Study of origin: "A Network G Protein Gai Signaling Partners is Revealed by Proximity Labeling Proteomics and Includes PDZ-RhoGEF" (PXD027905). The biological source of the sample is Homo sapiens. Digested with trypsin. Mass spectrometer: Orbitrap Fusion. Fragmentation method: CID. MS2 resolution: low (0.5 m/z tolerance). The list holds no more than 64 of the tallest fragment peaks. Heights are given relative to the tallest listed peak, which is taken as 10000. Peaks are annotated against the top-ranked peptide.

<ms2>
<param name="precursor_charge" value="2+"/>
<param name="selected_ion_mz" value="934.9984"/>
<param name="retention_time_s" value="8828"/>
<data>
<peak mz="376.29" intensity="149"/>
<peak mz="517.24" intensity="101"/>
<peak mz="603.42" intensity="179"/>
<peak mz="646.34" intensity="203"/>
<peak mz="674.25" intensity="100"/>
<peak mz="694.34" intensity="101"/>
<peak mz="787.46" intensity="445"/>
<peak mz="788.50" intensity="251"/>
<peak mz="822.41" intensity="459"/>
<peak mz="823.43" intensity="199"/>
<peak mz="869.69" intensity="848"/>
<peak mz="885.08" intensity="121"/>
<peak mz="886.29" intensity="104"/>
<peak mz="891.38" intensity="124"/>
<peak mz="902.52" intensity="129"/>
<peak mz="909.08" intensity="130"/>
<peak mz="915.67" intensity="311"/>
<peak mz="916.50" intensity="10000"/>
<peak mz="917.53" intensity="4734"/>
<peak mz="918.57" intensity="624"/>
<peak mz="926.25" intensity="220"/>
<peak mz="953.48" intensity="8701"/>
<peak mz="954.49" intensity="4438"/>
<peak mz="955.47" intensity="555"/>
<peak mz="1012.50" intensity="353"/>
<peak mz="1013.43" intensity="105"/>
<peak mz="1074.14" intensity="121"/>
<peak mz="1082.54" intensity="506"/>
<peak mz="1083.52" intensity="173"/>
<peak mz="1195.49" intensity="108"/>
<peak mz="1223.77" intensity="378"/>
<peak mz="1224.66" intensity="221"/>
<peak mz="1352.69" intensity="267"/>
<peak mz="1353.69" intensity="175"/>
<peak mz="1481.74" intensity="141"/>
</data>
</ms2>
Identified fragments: y4 at 517.24 | y8 at 953.48 | y9 at 1082.54 | b5 at 787.46 | b6 at 916.50 | b9 at 1223.77 | b10 at 1352.69 | b11 at 1481.74 | b13++ at 869.69 | b5 iso1 at 788.50 | b6 iso1 at 917.53 | y8 iso1 at 954.49 | y9 iso1 at 1083.52 | b9 iso1 at 1224.66 | b10 iso1 at 1353.69
Top candidate: [TMT6plex]-LMEALEPPLEEQQI
Confidence in the match: 99%
PTMs: a TMT 6/10/11-plex tag on the N-terminus
Formula: C80[13C]4H138N17[15N]O27S
Protein match: Chromosome alignment-maintaining phosphoprotein 1 (CHAMP1, Q96JM3)
Protein's organism: Homo sapiens